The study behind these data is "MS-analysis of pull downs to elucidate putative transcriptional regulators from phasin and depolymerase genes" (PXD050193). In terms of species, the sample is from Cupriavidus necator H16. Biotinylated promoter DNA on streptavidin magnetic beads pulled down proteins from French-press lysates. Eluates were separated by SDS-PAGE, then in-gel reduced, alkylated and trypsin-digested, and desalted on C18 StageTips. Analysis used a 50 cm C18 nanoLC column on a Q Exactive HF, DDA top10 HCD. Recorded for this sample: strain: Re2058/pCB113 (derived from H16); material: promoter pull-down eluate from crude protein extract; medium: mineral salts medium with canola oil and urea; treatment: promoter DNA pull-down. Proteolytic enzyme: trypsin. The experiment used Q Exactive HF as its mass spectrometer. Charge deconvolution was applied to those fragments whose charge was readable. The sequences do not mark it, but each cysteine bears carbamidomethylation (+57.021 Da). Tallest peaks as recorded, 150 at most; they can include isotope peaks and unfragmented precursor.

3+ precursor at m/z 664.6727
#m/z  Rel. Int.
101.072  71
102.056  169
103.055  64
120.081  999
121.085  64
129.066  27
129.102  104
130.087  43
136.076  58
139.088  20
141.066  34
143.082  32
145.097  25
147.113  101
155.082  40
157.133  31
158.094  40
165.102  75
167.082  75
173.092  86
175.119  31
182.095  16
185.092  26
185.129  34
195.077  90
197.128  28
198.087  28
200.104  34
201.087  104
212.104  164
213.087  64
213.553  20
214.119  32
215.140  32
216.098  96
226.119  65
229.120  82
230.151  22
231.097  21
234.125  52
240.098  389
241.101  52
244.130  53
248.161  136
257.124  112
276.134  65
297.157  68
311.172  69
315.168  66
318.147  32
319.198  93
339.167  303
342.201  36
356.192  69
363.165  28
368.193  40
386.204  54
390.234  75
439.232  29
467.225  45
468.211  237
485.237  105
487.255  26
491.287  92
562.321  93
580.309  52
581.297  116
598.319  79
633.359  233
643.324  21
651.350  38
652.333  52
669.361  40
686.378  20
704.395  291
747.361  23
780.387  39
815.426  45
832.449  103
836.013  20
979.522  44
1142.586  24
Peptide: unassigned